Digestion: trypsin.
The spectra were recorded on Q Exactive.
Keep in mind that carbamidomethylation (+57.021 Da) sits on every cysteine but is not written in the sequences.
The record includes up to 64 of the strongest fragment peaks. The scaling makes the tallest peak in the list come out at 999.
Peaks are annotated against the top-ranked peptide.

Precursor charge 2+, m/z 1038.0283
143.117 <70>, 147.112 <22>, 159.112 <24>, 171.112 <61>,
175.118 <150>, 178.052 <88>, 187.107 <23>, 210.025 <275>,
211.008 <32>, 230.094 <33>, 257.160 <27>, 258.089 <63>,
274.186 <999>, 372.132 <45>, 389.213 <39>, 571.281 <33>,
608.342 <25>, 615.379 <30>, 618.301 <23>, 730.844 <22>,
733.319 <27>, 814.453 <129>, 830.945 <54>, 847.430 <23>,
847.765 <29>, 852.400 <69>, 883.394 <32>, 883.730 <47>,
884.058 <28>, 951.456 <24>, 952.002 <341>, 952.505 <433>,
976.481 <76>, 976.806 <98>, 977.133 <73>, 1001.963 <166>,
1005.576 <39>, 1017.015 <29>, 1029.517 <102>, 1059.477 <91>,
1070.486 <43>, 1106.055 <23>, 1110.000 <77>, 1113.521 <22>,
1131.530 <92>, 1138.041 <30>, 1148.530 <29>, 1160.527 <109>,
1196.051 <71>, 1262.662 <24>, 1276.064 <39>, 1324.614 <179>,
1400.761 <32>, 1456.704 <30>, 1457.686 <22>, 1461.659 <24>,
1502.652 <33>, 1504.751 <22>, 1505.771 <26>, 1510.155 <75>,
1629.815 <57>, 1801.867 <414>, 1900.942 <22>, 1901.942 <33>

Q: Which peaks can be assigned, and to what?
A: 175.118 y1, 257.160 y2-NH3, 274.186 y2, 389.213 y3, 571.281 b5, 615.379 y5, 730.844 b12 2+, 830.945 y13 2+, 952.002 y15 2+, 952.505 y15 2+ M+1, 1005.576 y8, 1029.517 parent-NH3 2+, 1070.486 b9, 1262.662 y10, 1504.751 y12, 1801.867 b15, 1900.942 b16, 1901.942 b16 M+1

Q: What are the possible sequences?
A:
#1 GDLERQNQEYQVLLDVR (confidence 99%)

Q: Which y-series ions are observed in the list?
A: y1, y2, y3, y5, y8, y10, y12, y13 and y15.